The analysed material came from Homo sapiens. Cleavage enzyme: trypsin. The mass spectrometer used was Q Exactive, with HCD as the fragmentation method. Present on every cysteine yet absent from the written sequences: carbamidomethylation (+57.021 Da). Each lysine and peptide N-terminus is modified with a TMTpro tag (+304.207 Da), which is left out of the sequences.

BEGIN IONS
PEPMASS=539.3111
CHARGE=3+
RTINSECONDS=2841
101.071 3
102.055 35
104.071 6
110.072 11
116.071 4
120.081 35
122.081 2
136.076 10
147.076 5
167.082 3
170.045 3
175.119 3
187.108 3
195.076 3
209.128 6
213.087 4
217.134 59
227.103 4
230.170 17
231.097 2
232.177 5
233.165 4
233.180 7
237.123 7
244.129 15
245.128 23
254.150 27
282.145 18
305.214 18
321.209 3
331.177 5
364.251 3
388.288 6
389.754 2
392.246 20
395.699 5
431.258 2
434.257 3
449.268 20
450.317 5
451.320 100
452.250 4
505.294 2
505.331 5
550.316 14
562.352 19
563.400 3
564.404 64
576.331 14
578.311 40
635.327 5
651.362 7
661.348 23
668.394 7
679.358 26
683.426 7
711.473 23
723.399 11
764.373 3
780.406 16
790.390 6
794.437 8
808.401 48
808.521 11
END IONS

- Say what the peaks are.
  102.06 [immonium E] | 120.08 [immonium F] | 213.09 [internal-ET-H2O] | 217.13 [internal-PF-CO] | 227.10 [internal-EP] | 231.10 [internal-ET] | 245.13 [internal-PF] | 305.21 [intact tag] | 364.25 [a1+] | 392.25 [b1+] | 431.26 [b2-H2O+] | 449.27 [b2+] | 451.32 [y1+] | 550.32 [a3+] | 564.40 [y2+] | 578.31 [b3+] | 651.36 [a4+] | 661.35 [b4-H2O+] | 679.36 [b4+] | 711.47 [y3+] | 780.41 [a5+] | 790.39 [b5-H2O+] | 808.40 [b5+] | 808.52 [y4+]

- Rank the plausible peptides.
  SGETEPFLK (99%)